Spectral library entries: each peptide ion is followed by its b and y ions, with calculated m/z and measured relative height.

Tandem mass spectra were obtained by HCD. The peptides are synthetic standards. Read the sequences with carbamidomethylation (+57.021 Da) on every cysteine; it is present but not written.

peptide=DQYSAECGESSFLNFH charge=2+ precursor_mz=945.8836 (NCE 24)
156.077=27 <y_1>
244.093=100 <b_2>
303.145=17 <y_2>
407.156=42 <b_3>
417.188=36 <y_3>
494.188=17 <b_4>
530.272=22 <y_4>
565.225=11 <b_5>
677.341=15 <y_5>
694.268=23 <b_6>
742.809=5 <y_13++>
764.373=21 <y_6>
824.341=44 <y_14++>
851.405=37 <y_7>
854.299=8 <b_7>
911.320=4 <b_8>
980.447=14 <y_8>
1037.469=50 <y_9>
1040.363=8 <b_9>
1127.395=5 <b_10>
1197.499=54 <y_10>
1326.542=30 <y_11>
1397.579=20 <y_12>
1484.611=19 <y_13>
1647.674=3 <y_14>